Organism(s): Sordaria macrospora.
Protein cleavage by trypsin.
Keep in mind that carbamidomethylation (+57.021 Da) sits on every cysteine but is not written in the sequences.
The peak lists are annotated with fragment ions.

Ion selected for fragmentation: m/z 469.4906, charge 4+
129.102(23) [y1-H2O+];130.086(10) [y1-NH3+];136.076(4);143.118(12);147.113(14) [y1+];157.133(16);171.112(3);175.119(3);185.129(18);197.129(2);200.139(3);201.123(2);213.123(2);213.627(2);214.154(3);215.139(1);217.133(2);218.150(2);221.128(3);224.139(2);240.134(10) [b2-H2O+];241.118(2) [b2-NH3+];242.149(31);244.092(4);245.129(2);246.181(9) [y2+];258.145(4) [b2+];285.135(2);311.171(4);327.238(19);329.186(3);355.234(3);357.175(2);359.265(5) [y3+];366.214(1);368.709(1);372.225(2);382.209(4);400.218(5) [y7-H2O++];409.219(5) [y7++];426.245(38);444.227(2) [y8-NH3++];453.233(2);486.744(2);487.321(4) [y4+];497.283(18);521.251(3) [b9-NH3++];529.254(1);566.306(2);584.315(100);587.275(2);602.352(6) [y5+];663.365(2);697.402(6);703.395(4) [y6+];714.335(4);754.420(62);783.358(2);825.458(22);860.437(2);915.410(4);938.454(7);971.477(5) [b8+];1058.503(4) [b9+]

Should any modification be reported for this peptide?
No, none.

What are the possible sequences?
#1 KEPFFHGQSNTDQLVK: 0.99

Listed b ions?
b2, b8 and b9.

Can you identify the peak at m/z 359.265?
The signal at m/z 359.265 corresponds to y3+, namely the last 3 residues (LVK), charge 1+.